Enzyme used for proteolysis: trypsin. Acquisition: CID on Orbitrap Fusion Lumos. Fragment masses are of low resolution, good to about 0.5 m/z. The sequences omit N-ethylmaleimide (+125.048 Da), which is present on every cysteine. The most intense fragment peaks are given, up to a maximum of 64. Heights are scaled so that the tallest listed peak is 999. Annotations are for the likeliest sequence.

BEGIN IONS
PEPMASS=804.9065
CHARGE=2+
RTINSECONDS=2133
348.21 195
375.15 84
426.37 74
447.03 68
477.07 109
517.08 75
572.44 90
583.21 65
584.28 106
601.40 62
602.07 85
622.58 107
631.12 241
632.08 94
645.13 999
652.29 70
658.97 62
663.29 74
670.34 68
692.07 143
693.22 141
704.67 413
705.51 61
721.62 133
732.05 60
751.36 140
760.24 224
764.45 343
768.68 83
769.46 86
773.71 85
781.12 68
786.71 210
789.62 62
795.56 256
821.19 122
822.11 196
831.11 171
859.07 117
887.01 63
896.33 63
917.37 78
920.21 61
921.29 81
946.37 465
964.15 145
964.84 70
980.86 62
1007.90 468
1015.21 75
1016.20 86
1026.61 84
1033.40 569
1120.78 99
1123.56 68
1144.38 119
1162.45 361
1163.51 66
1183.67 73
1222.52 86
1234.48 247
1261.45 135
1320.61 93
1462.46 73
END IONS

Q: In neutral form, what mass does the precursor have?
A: Neutral mass = 2 × (m/z − 1.00728) = 1607.798 Da.

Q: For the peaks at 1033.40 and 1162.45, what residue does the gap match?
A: Gap of 129.05 observed, consistent with residue mass 129.04 for glutamate (E).

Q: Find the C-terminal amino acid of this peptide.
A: K, lysine.

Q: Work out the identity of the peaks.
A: y_3 (375.15), y_5 (645.13), y_6 (760.24), y_8 (946.37), y_9 (1033.40), y_9++ (517.08), y_10 (1162.45), y_11 (1261.45), y_11++ (631.12), y_12++ (704.67), b_3 (348.21), b_4 (447.03), b_6 (663.29), b_11 (1234.48), b_13 (1462.46), y_10-H2O (1144.38), y_10 isotope (1163.51)

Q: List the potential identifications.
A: SLFVESSVDNRPMK - very high